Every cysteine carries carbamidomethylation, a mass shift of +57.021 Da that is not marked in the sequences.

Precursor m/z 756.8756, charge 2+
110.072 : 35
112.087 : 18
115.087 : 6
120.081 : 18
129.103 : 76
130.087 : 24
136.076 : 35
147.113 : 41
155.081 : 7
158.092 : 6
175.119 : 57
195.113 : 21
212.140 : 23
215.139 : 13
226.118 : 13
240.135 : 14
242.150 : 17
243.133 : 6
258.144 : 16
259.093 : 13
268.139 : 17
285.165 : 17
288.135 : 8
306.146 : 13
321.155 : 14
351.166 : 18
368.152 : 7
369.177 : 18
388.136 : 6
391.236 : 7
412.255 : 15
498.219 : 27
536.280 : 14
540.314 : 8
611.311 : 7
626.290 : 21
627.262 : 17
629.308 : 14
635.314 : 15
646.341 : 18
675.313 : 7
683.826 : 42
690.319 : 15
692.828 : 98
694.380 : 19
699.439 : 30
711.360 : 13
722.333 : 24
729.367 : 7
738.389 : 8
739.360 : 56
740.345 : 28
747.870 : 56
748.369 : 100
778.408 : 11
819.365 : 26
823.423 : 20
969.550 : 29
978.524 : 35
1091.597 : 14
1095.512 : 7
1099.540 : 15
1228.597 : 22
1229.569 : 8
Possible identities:
  QREFEEYIRDK (0.99)
PTMs: none | Elemental formula: C66H101N19O22 | Calculated monoisotopic mass: 1511.7369 Da | Intensity explained: 40% | Source protein: Transcription elongation regulator 1 (TCERG1, O14776) | Location: 1001-1011 | Protein's organism: Homo sapiens | Order not shown by the fragments: Q1-R2, F4-E5, Y7-I8, R9-D10
Marked peaks: 112.087 imm R-NH3; 120.081 imm F; 129.103 y1-H2O; 130.087 y1-NH3; 136.076 imm Y; 147.113 y1; 268.139 b2-NH3; 285.165 b2; 675.313 b10-NH3^2+; 683.826 b10^2+; 690.319 b5; 694.380 y5; 747.870 parent-H2O^2+; 748.369 parent-NH3^2+; 819.365 b6; 823.423 y6; 1095.512 b8; 1099.540 y8; 1228.597 y9

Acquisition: The sample under study is from Homo sapiens. Experimental condition: material: cell line; strain: OVCAR5. The proteins were cleaved with trypsin. Tandem mass spectra were obtained by HCD.